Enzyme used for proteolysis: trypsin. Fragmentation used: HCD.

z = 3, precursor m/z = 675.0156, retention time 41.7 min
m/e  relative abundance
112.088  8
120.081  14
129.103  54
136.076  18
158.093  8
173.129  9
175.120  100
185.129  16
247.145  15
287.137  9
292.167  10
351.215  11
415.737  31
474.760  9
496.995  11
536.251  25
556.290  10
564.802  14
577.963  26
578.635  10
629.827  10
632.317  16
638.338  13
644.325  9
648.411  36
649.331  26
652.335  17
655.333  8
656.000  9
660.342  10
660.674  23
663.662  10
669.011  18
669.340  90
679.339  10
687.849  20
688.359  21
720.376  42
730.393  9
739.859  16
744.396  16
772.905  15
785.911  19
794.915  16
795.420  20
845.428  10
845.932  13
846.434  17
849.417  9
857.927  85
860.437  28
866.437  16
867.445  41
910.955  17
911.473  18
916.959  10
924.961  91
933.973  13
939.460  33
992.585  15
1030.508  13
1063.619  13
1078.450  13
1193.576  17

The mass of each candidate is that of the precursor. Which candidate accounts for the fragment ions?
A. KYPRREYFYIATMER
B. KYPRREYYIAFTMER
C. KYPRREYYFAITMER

Best fit: C
Ion types: b and y; matched: 15 for A, 14 for B and 18 for C.

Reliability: 99%
Peak labels: y1 175.120, y4 536.251, y5 649.331, y6 720.376, y7 867.445, y8 1030.508, y9 1193.576, y11 2+ 739.859, y13 2+ 866.437, y13 3+ 577.963, b2 292.167, b5 2+ 351.215, b6 2+ 415.737, b9 2+ 652.335, b10 2+ 687.849, b11 2+ 744.396, b12 2+ 794.915, b13 2+ 860.437, b14 2+ 924.961, y1-NH3 158.093, y2-NH3 287.137, y5-NH3 632.317, y13-NH3 2+ 857.927, y14-NH3 2+ 939.460, b10-NH3 2+ 679.339, b12-H2O 2+ 785.911, p-H2O 3+ 669.011, p-NH3 3+ 669.340, internal AI 185.129, imm R-NH3 112.088, imm F 120.081, imm Y 136.076, b12 2+ iso1 795.420